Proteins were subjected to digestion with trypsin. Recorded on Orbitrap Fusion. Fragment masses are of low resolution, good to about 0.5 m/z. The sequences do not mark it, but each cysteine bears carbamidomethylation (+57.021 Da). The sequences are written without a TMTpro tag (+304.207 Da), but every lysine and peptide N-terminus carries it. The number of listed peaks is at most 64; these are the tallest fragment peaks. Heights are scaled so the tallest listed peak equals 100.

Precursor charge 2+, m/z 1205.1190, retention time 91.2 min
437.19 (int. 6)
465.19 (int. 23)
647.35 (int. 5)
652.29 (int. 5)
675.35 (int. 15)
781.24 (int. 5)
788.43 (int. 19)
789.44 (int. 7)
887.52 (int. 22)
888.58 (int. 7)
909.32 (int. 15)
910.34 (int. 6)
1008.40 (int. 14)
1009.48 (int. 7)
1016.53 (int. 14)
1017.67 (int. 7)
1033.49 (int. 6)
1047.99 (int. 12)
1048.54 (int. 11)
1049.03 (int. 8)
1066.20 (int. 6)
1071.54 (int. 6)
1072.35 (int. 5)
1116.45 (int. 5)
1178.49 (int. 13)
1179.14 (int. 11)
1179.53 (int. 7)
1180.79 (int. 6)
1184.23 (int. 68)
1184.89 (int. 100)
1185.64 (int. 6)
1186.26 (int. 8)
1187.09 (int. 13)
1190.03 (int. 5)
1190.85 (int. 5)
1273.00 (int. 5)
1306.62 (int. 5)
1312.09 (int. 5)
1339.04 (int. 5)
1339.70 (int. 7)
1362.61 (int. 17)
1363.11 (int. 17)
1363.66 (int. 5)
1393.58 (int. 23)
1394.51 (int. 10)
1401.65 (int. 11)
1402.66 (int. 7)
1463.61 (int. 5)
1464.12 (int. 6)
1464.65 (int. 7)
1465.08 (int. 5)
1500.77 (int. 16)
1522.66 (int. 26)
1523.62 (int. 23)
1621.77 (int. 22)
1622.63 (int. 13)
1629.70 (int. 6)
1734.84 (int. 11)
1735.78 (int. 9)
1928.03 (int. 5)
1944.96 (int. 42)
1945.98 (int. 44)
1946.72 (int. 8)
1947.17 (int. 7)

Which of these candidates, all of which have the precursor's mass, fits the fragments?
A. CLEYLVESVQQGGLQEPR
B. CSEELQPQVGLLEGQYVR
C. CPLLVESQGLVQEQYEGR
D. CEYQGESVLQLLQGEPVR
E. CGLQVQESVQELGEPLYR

Choice C (CPLLVESQGLVQEQYEGR). b and y ions matched to peaks: 2 for A, 3 for B, 18 for C, 4 for D and 3 for E.

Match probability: 99%
Matched peaks: a1+ 437.19, b1+ 465.19, a3+ 647.35, y5+ 652.29, b3+ 675.35, y6+ 781.24, b4+ 788.43, b4+ isotope 789.44, b5+ 887.52, b5+ isotope 888.58, y7+ 909.32, y7+ isotope 910.34, y8+ 1008.40, y8+ isotope 1009.48, b6+ 1016.53, b6+ isotope 1017.67, y10+ 1178.49, y11+ 1306.62, y12+ 1393.58, y12+ isotope 1394.51, b10+ 1401.65, b10+ isotope 1402.66, b11+ 1500.77, y13+ 1522.66, y13+ isotope 1523.62, y14+ 1621.77, y14+ isotope 1622.63, y15+ 1734.84, y15+ isotope 1735.78, y17-NH3+ 1928.03, y17+ 1944.96, y17+ isotope 1945.98